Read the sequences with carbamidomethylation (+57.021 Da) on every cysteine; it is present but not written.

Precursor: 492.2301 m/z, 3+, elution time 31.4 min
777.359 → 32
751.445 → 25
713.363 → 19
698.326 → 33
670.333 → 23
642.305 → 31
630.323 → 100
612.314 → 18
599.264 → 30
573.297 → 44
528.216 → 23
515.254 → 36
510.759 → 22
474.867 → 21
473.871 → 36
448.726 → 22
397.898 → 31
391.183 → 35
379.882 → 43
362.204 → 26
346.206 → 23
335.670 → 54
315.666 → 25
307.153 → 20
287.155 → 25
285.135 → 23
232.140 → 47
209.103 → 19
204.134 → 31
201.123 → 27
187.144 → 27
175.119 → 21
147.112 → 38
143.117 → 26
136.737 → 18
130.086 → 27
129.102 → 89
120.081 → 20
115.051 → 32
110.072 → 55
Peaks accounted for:
y1+ +K: 147.112
y2+ +G: 204.134
y4+ +GT: 362.204
y6+ +PN: 573.297
y6++: 287.155
y7+ +G: 630.323
y7++: 315.666
y8+ +M[Oxidation]: 777.359
b2+ +GG: 115.051
b5+ +EFH: 528.216
b6+ +A: 599.264
b7+ +V: 698.326
y1-H2O+: 129.102
y1-NH3+: 130.086
y7-H2O+: 612.314
y7-NH3++: 307.153
y8-CH4SO+: 713.363
a7+: 670.333
int(HA): 209.103
int(FH): 285.135
Imm-H: 110.072
Imm-F: 120.081
Rank 1: GGEFHAVM[Oxidation]GPNGTGK
Posterior probability: 99%
Alternative assignments: nothing close
Mods: oxidation on M8 | Chemical formula: C62H95N19O21S | Precursor error: +1.0 ppm | Matched intensity: 58% | Bonds covered: 9 of 14 | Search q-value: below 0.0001 | Species: Bacillus atrophaeus

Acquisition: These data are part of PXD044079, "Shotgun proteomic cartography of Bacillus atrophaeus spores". The sample analysed here came from Bacillus atrophaeus ATCC 9372. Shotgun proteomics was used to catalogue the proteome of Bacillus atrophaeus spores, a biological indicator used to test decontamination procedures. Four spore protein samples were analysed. Experimental condition: strain: ATCC 9372; material: spores; extract: SDS-PAGE single band, trypsin digest. Digest: trypsin. Instrument: Q Exactive HF.